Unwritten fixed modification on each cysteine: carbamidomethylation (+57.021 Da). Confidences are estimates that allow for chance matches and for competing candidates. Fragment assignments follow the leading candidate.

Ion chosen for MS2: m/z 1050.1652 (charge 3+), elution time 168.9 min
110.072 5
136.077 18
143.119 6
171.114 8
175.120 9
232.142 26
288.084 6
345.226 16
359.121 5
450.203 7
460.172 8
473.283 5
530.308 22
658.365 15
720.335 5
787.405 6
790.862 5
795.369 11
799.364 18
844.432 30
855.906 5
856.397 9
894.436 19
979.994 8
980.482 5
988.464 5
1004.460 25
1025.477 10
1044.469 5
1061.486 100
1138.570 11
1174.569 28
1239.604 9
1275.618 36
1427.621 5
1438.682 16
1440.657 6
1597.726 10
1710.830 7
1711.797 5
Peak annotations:
Imm-H 110.072
Imm-Y 136.077
a2+ 143.119
b2+ 171.114
y1+ 175.120
y2+ 232.142
int(GN(deam)D) 288.084
y3+ 345.226
int(ADGD) 359.121
y4+ 473.283
y5+ 530.308
y6+ 658.365
y7+ 787.405
b8+ 795.369
b16++ 799.364
y8+ 844.432
b17++ 855.906
b9+ 894.436
y9+ 1004.460
b10+ 1025.477
y10+ 1061.486
b11+ 1138.570
y11+ 1174.569
b12+ 1239.604
y12+ 1275.618
y13+ 1438.682
b16+ 1597.726
Putative peptide: VASGN(deam)DHLVMLTADGDLYTLGCGEQGQLGR
Match probability: 0.99
Calculated mass: 3147.4601 Da; Backbone bonds with an ion: 20 of 29; From protein: Regulator of chromosome condensation (RCC1, P18754); Protein's organism: Homo sapiens; Order not shown by the fragments: V1-A2, S3-L8, A13-D16

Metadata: The specimen is from Homo sapiens. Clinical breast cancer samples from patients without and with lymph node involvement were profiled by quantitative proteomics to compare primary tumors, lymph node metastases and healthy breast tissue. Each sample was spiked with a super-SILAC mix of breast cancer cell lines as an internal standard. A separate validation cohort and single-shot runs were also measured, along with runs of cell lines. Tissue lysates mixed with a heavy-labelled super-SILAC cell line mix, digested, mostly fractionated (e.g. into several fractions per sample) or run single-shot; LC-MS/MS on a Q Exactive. Conditions of this sample: strain: HMEC; material: cell line. Enzyme: trypsin. Precursors were fragmented using HCD.